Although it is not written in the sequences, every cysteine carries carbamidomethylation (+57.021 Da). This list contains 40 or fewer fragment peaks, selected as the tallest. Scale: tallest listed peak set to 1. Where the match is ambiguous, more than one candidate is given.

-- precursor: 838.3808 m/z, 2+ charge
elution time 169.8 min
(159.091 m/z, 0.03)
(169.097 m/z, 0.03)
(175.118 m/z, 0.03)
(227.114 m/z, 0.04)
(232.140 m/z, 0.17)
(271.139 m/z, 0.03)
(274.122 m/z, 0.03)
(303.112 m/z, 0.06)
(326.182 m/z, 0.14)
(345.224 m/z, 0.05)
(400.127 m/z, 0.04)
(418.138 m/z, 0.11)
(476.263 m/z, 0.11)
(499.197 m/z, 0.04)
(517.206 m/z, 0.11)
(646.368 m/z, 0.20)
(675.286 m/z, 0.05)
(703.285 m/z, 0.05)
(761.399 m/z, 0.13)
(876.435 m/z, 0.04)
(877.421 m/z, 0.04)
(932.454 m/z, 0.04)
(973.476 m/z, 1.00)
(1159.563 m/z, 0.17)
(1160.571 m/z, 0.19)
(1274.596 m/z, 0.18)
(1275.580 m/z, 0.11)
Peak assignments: y1 +R (175.118), y2 +G (232.140), y3 +I (345.224), y4 +M (476.263), y6 +GL (646.368), y7 +D (761.399), y9 +PD (973.476), y10 +W (1159.563), y11 +D (1274.596), b4 (271.139), b6 +MD (517.206), b7 +W (703.285), b6-H2O (499.197), int. GGGM (303.112), Imm-W (159.091), y10 M+1 (1160.571)
Candidates, best first: {"VGGGMDWPDDGLMIGR": 0.99}
Mods: none
Elemental formula: C71H110N20O23S2
Precursor error: -1.4 ppm
Share of listed intensity explained: 79%
Bonds covered: 10 of 15
Residues the ladder does not order: V1-G4, P8-D9, G11-L12

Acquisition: The study asks how marine diatoms respond at the proteome level to scarce zinc and cobalt, and identifies two Zn/Co responsive proteins (ZCRP-A and ZCRP-B). In this dataset, Thalassiosira pseudonana cultures grown with added zinc (no cobalt) or with a range of added cobalt (no zinc) were analysed by label-free global proteomics. The sample: organism: Thalassiosira pseudonana; strain: CCMP1335; material: whole cells; treatment: zinc added (no cobalt); time: log phase; medium: EDTA-buffered trace metal seawater medium. The digestion used trypsin. What were the spectra measured on? Q Exactive.